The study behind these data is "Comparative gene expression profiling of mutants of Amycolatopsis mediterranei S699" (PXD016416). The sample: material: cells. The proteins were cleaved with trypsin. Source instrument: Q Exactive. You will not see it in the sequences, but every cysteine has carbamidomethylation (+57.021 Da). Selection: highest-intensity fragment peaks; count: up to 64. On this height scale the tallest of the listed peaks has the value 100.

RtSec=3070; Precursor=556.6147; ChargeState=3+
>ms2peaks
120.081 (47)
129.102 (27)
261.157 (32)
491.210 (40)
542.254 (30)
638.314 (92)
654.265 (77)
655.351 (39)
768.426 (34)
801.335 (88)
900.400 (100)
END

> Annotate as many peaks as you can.
120.081 -> imm(F), 129.102 -> y1-H2O, 261.157 -> y2, 491.210 -> y4, 542.254 -> b5, 638.314 -> b6-NH3, 654.265 -> y5, 655.351 -> b6, 768.426 -> b7, 801.335 -> y6, 900.400 -> y7

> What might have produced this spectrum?
1. QELGNLIVFYDDNK: 99%

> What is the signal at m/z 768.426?
m/z 768.426 is due to b7, that is, the first 7 residues (QELGNLI), charge 1+.